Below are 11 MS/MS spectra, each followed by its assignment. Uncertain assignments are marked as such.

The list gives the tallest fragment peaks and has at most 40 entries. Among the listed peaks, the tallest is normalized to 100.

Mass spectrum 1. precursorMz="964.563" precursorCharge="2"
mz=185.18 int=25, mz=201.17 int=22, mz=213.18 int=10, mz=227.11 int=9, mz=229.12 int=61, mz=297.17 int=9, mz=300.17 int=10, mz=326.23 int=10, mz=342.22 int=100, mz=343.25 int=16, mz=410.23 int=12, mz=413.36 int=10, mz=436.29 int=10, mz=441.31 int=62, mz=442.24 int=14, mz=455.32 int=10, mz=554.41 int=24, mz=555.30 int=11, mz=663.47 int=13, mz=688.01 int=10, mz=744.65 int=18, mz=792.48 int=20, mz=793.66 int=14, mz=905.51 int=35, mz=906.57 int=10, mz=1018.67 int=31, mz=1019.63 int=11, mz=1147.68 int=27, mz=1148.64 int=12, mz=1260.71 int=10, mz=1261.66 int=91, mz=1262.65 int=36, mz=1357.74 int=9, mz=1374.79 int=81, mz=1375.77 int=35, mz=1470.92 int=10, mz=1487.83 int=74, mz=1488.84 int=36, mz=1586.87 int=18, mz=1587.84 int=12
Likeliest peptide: DLLVLLNEILEQVK(+8.01)DR(+10.01)
Probability correct: 0.99
Share of listed intensity explained: 90%
Bond coverage: 13 of 15
Protein: Condensin complex subunit 3 (NCAPG, Q9BPX3)
Protein's organism: Homo sapiens
Fragment assignments:
185.18: y1+
201.17: a2+
229.12: b2+
300.17: y2+
342.22: b3+
413.36: a4+
436.29: y3+
441.31: b4+
442.24: b4+ 13C
554.41: b5+
555.30: b5+ 13C
663.47: y5+
688.01: y11++
744.65: y12++
792.48: y6+
905.51: y7+
906.57: y7+ 13C
1018.67: y8+
1019.63: y8+ 13C
1147.68: y9+
1148.64: y9+ 13C
1261.66: y10+
1262.65: y10+ 13C
1357.74: y11-NH3+
1374.79: y11+
1375.77: y11+ 13C
1470.92: y12-NH3+
1487.83: y12+
1488.84: y12+ 13C
1586.87: y13+
1587.84: y13+ 13C

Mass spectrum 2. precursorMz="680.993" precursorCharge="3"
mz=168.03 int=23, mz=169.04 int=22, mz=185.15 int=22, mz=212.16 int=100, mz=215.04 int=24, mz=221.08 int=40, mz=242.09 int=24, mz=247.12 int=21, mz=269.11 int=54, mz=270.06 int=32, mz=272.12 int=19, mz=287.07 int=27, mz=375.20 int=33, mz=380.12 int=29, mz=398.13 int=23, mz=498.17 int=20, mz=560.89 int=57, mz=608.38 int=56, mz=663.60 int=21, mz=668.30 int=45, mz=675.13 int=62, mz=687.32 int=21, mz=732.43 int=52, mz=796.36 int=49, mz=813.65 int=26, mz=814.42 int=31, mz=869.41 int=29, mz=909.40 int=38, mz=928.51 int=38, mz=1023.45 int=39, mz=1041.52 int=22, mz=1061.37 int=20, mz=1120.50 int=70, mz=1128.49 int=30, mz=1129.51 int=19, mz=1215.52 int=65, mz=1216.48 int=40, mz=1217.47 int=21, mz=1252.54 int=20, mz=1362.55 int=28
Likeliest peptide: QGTQYTFSSIER(+10.01)EEYGK(+8.01)
Probability correct: 0.99
Share of listed intensity explained: 52%
Bond coverage: 9 of 16
Protein: FACT complex subunit SSRP1 (SSRP1, Q08945)
Protein's organism: Homo sapiens
Fragment assignments:
168.03: b2-H2O+
212.16: y2+
269.11: b3-H2O+
287.07: b3+
375.20: y3+
398.13: b4-NH3+
608.38: y10++
675.13: precursor-H2O+++
732.43: y12++
813.65: y13++
869.41: y14-NH3++ or y14-H2O++
928.51: y15++ or y7+
1041.52: y8+
1128.49: y9+
1129.51: y9+ 13C
1215.52: y10+
1216.48: y10+ 13C
1362.55: y11+

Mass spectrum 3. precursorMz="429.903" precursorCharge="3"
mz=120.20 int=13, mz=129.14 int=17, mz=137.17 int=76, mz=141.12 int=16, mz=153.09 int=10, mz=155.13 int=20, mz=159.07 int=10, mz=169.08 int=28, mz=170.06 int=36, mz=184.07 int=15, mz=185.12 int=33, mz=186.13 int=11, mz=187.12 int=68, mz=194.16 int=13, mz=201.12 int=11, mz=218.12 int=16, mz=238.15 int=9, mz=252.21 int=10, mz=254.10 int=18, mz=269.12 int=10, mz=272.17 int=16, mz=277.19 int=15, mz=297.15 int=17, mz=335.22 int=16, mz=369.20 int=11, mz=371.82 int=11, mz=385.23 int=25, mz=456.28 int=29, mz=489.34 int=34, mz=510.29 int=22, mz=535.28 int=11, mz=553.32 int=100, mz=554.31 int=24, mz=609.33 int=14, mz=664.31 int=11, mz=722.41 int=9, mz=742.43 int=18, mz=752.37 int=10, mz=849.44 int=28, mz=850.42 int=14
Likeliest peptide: NMGK(+8.01)PAQPALSR(+10.01)
Probability correct: 0.99
Share of listed intensity explained: 40%
Bond coverage: 7 of 11
Protein: RNA cytidine acetyltransferase (NAT10, Q9H0A0)
Protein's organism: Homo sapiens
Fragment assignments:
185.12: y1+
218.12: a2+
254.10: y2-H2O+
272.17: y2+
277.19: y5++
385.23: y3+
456.28: y4+
535.28: y5-H2O+
553.32: y5+
554.31: y5+ 13C
664.31: y6-NH3+
752.37: y7+
849.44: y8+
850.42: y8+ 13C

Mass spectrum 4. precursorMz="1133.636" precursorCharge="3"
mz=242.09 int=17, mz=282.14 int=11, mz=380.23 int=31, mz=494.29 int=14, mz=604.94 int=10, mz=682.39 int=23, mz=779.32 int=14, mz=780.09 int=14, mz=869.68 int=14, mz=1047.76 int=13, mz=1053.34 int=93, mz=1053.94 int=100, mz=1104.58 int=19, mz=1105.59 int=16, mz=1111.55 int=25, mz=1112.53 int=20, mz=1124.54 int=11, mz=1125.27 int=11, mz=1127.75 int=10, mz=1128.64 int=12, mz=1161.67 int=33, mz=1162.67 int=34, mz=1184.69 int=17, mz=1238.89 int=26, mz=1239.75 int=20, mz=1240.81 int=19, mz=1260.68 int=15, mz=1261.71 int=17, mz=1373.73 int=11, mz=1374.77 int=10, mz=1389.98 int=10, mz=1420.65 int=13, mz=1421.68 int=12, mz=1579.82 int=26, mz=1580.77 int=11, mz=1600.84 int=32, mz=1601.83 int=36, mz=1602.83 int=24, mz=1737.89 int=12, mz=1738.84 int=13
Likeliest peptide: unidentified

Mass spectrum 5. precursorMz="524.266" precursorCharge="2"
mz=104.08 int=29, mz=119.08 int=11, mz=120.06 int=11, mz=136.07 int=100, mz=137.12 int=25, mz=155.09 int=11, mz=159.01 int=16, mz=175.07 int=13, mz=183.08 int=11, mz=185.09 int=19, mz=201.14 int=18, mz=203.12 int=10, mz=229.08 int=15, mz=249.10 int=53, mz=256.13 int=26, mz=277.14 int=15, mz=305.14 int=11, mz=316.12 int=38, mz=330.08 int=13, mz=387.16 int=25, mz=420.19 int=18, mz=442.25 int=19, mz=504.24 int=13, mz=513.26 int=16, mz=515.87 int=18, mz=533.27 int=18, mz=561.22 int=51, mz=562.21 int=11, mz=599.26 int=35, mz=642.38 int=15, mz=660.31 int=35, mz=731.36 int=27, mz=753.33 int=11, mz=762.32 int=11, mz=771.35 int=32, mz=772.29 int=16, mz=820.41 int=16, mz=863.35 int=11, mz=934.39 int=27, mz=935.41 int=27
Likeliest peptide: IYEEAWTK(+8.01)
Probability correct: 0.99
Share of listed intensity explained: 40%
Bond coverage: 7 of 7
Protein: N-alpha-acetyltransferase 15, NatA auxiliary subunit (NAA15, Q9BXJ9)
Protein's organism: Homo sapiens
Fragment assignments:
136.07: imm Y
155.09: y1+
159.01: imm W
249.10: a2+
256.13: y2+
277.14: b2+
442.25: y3+
513.26: y4+
642.38: y5+
753.33: y6-H2O+
771.35: y6+
772.29: y6+ 13C
934.39: y7+

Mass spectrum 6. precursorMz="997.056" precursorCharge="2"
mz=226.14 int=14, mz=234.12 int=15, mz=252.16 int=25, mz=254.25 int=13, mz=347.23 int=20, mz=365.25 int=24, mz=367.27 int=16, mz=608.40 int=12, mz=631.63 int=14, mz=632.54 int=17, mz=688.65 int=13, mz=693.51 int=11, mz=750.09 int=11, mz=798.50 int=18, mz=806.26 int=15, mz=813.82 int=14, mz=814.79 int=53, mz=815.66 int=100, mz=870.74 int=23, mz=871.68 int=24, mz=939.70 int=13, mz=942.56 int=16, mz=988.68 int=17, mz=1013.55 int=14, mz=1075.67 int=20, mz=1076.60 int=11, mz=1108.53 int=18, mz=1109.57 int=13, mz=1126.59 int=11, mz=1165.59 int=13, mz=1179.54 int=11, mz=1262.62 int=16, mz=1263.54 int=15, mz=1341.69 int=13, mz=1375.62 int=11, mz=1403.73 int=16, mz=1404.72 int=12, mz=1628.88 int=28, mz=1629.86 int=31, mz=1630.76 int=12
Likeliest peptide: DK(+8.01)LPQSQLSHQDLQLVK(+8.01)
Probability correct: 0.99
Share of listed intensity explained: 47%
Bond coverage: 9 of 16
Protein: Ribosomal protein S6 kinase alpha-1 (RPS6KA1, Q15418)
Protein's organism: Homo sapiens
Fragment assignments:
234.12: b2-H2O+
252.16: b2+
254.25: y2+
347.23: b3-H2O+
365.25: b3+
367.27: y3+
608.40: y5+
693.51: b12++ or y12-H2O++
750.09: b13++
814.79: y14++
871.68: y15++
939.70: y16++
1075.67: y9+
1076.60: y9+ 13C
1403.73: y12+
1404.72: y12+ 13C
1628.88: y14+
1629.86: y14+ 13C

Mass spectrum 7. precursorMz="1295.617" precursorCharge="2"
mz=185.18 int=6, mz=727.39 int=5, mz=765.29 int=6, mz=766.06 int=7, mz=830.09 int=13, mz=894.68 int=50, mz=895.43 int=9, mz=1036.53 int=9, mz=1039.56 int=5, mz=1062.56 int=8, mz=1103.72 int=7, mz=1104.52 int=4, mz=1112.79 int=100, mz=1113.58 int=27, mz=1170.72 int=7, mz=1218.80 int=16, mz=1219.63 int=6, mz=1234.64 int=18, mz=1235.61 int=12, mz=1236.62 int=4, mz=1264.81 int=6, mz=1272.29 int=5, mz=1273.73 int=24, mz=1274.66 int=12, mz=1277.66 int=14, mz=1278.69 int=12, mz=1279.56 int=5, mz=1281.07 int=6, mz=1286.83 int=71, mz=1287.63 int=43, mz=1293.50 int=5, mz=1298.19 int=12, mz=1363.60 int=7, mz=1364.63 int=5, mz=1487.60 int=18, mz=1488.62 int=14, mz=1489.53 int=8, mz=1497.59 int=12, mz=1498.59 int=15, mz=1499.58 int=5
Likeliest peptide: no peptide assigned

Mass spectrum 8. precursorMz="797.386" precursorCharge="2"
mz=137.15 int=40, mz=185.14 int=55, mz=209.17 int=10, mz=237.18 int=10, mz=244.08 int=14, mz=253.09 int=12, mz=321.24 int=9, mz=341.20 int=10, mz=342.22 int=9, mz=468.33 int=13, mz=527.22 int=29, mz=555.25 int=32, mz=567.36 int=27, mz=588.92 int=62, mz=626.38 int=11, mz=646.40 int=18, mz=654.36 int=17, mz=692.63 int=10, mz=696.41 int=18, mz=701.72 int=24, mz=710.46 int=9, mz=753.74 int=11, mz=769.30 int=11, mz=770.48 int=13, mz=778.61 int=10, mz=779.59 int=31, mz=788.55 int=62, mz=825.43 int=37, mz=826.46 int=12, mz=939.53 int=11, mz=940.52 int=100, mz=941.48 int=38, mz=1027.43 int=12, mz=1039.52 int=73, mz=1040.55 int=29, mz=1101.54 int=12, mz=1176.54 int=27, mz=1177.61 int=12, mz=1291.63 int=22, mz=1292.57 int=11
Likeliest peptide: SSQDHVDEEVFK(+8.01)R(+10.01)
Probability correct: 0.99
Share of listed intensity explained: 76%
Bond coverage: 11 of 12
Protein: Serine/threonine-protein kinase RIO1 (RIOK1, Q9BRS2)
Protein's organism: Homo sapiens
Fragment assignments:
185.14: y1+
321.24: y2+
468.33: y3+
527.22: a5+
555.25: b5+
567.36: y4+
588.92: y9++
646.40: y10++
654.36: b6+
696.41: y5+
710.46: y11++
769.30: b7+
788.55: precursor-H2O++
825.43: y6+
826.46: y6+ 13C
940.52: y7+
941.48: y7+ 13C
1027.43: b9+
1039.52: y8+
1040.55: y8+ 13C
1176.54: y9+
1177.61: y9+ 13C
1291.63: y10+
1292.57: y10+ 13C

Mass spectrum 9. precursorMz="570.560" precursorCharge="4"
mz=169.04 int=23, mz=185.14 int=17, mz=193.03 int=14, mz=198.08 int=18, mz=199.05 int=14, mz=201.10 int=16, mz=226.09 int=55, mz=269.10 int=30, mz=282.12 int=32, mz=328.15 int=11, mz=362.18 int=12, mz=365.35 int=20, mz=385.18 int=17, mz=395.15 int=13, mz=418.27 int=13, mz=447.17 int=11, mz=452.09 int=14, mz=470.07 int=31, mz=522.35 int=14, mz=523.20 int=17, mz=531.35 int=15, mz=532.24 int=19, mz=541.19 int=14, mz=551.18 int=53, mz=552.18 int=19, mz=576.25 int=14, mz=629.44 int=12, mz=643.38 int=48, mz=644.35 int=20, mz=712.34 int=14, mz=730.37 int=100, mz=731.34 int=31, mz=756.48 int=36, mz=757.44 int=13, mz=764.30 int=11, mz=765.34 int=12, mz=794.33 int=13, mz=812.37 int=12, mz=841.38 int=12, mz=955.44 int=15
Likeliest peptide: unidentified

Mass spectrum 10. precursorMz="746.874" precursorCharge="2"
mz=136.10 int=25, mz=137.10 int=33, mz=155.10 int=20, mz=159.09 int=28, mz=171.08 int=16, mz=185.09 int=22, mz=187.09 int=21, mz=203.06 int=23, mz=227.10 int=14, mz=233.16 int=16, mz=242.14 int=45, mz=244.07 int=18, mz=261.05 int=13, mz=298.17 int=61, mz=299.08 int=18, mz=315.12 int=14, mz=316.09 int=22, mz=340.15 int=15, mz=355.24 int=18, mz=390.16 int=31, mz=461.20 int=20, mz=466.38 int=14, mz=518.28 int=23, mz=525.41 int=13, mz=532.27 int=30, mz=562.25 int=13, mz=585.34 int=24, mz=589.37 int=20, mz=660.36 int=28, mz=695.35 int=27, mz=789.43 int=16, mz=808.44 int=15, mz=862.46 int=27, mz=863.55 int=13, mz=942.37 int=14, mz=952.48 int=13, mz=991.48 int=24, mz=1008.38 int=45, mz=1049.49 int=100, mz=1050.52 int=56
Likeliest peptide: DSLQPYEAAYLSK(+8.01)
Probability correct: 0.99
Share of listed intensity explained: 53%
Bond coverage: 11 of 12
Protein: Conserved oligomeric Golgi complex subunit 5 (COG5, Q9UP83)
Protein's organism: Homo sapiens
Fragment assignments:
136.10: imm Y
137.10: y1-H2O+
155.10: y1+
185.09: b2-H2O+
203.06: b2+
242.14: y2+
298.17: b3-H2O+
316.09: b3+
355.24: y3+
518.28: y4+
525.41: y9++
589.37: y5+
660.36: y6+
789.43: y7+
952.48: y8+
1049.49: y9+
1050.52: y9+ 13C

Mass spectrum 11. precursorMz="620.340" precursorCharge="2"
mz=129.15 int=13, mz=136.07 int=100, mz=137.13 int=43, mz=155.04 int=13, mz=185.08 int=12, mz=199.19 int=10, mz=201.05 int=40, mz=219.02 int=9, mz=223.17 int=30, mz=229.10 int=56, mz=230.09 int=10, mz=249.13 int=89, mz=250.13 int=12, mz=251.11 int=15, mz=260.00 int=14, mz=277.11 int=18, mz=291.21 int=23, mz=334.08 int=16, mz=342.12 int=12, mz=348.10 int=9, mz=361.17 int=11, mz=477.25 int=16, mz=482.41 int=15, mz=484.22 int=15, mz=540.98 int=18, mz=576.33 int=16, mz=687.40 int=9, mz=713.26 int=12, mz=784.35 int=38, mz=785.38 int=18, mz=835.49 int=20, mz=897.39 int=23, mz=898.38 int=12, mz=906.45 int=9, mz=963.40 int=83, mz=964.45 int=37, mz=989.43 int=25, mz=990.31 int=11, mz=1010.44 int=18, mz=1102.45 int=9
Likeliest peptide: YLGAMQVADK(+8.01)K(+8.01)
Probability correct: 0.99
Share of listed intensity explained: 38%
Bond coverage: 7 of 10
Protein: Beta-catenin-like protein 1 (CTNNBL1, Q8WYA6)
Protein's organism: Homo sapiens
Fragment assignments:
155.04: y1+
249.13: a2+
277.11: b2+
291.21: y2+
334.08: b3+
477.25: y4+
482.41: y9++
576.33: y5+
687.40: y6-NH3+
835.49: y7+
906.45: y8+
963.40: y9+
964.45: y9+ 13C

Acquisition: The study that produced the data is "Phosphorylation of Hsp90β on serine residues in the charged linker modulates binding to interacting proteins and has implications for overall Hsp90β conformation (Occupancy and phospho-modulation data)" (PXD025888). The material is from Homo sapiens. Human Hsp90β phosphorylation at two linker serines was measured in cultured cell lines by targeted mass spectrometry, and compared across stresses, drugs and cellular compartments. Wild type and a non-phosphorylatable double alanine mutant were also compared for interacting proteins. What were the spectra measured on? Orbitrap Fusion. Expect fragment mass errors of up to 0.5 m/z.